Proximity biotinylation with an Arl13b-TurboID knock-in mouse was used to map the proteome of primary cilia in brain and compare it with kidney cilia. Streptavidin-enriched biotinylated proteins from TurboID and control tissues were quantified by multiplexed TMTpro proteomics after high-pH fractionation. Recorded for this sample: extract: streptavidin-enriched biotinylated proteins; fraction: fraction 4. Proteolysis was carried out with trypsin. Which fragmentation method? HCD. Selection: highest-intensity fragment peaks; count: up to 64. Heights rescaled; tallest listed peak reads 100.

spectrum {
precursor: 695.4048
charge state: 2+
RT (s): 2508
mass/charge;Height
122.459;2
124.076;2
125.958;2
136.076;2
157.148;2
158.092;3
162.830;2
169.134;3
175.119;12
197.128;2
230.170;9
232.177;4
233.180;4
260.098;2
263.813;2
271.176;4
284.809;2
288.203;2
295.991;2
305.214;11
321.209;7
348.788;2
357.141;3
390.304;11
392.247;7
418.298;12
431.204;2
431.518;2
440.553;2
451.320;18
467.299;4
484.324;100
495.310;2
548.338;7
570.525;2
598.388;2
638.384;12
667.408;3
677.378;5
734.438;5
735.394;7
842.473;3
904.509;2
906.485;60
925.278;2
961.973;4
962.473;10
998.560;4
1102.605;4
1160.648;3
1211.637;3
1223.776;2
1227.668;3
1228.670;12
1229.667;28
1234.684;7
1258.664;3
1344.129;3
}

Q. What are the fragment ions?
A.
* 158.092 = y1-NH3+
* 169.134 = int. PV-CO
* 175.119 = y1+
* 197.128 = int. PV
* 271.176 = y2-NH3+
* 288.203 = y2+
* 305.214 = whole tag
* 392.247 = b1+
* 467.299 = y4-NH3+
* 484.324 = y4+
* 548.338 = b3+
* 734.438 = b5+
* 842.473 = y8+
* 906.485 = b7+
* 998.560 = y10+
* 1102.605 = b9+

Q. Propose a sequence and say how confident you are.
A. [TMTpro]-SGVSVGDPVLR
Confidence: 0.99
Next best: none